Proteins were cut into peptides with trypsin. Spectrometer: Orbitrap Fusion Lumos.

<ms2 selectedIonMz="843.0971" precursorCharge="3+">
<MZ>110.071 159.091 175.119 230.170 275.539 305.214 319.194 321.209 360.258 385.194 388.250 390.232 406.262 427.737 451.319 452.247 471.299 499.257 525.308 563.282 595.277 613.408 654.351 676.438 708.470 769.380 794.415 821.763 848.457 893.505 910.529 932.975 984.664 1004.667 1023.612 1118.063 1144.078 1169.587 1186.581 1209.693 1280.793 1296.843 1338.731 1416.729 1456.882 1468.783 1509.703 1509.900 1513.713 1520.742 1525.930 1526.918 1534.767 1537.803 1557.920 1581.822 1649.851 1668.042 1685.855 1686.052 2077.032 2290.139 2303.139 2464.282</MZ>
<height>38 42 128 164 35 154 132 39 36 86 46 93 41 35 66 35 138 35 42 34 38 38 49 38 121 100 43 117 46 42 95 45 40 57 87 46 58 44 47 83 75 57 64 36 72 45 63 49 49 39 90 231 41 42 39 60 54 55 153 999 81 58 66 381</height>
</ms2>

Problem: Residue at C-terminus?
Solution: Arginine (R)

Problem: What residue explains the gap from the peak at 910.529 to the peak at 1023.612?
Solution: They sit 113.083 apart, and that matches leucine or isoleucine (L/I) (residue mass 113.084).

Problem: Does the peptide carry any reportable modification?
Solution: Yep: a TMTpro tag on the N-terminus, oxidation on M1 and a TMTpro tag on K13.

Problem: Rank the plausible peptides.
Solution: (tmtpro)-M(ox)HEDINEEWISDK(tmtpro)TR
Estimated confidence: very strong

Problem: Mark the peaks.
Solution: 175.119 = y1; 708.470 = y3; 910.529 = y5; 1023.612 = y6; 1209.693 = y7; 1338.731 = y8; 1581.822 = y10; 452.247 = b1; 595.277 = b7(2+); 893.505 = y5-NH3; 525.308 = b2-CH4SO; 654.351 = b3-CH4SO; 769.380 = b4-CH4SO; 821.763 = parent-CH4SO(3+); 110.071 = H immonium; 159.091 = W immonium; 305.214 = tag ion

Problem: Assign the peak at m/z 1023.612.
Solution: m/z 1023.612, ion y6, the last 6 residues (ISDKTR), charge 1+.